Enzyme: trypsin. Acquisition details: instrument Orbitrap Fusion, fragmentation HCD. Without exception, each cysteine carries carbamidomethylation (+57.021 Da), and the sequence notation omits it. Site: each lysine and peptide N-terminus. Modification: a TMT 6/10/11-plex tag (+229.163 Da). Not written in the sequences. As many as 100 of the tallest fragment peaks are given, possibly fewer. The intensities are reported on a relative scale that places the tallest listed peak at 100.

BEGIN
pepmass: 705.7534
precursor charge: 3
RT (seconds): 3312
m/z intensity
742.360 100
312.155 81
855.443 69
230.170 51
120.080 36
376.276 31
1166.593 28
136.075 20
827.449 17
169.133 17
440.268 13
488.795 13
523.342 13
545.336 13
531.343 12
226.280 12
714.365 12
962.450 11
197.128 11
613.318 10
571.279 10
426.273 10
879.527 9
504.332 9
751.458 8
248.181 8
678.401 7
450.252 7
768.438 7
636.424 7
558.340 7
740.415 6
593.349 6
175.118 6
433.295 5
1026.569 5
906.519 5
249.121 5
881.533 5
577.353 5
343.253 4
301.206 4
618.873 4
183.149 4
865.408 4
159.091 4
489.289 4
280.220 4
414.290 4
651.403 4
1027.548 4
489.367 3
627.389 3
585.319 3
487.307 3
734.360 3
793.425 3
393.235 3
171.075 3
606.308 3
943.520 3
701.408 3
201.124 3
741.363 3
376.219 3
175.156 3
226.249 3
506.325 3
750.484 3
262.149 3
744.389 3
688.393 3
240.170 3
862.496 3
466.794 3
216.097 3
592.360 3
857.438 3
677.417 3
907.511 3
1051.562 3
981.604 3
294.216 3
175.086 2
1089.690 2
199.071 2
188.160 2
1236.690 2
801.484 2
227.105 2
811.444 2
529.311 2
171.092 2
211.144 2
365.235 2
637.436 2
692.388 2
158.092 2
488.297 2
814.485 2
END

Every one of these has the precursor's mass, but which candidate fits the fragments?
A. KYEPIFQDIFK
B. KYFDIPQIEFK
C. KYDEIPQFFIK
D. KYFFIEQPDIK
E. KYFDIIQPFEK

Option A. Matched b and y ions by option: 14 for A, 4 for B, 6 for C, 4 for D and 3 for E.

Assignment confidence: high
Matched peaks: immonium F at 120.080; immonium Y at 136.075; cleaved tag at 230.170; b1^2 at 294.216; y1 at 376.276; b3^2 at 440.268; b4^2 at 488.795; y2-NH3 at 506.325; y2 at 523.342; b5^2 at 545.336; b6^2 at 618.873; y3 at 636.424; b8^2 at 740.415; b2 at 750.484; y4 at 751.458; b3-NH3 at 862.496; b3 at 879.527; y6 at 1026.569; b5 at 1089.690